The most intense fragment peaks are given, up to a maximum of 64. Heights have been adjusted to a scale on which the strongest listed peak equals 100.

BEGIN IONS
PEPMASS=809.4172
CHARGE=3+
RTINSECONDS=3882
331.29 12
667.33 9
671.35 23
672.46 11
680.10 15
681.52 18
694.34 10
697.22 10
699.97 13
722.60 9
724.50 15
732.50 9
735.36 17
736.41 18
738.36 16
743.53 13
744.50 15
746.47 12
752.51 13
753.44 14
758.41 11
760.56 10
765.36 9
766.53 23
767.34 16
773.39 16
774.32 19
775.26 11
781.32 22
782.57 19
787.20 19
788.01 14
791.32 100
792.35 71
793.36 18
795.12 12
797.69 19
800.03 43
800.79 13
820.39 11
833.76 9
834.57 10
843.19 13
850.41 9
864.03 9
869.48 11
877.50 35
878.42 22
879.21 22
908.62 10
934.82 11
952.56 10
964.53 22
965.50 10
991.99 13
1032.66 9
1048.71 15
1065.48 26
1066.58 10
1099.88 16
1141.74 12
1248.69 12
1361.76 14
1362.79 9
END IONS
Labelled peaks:
331.29,y3 +SPK
820.39,y7
877.50,y8 +G
964.53,y9 +S
1065.48,y10 +T
991.99,y18(2+)
1099.88,y20(2+) +SE
671.35,b6
834.57,b7 +Y
1248.69,b11
1361.76,b12 +I
681.52,b12(2+)
1048.71,b19(2+)
766.53,b14-H2O(2+)
795.12,b15-H2O(2+)
672.46,b6+i
965.50,y9+i
1066.58,y10+i
Likeliest peptide: DLSELLYETALITSGFQVDSPK 99%
Mods: none
Chemical formula: C109H172N24O38
Mass error: +1.4 ppm
Explained intensity: 27%
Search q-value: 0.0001
Precursor neutral mass: 2425.230 Da
Order taken from the database: D1-L2, S3-E4, E8-L11, F16-D19, S20-K22

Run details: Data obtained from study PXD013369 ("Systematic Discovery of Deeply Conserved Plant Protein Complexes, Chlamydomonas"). The material is from Chlamydomonas reinhardtii. Experimental condition: run type: fraction series; material: whole cells; fraction: 50. Cleavage enzyme: trypsin. Frag. method: CID. Low-resolution MS/MS; allow 0.5 m/z on fragment masses.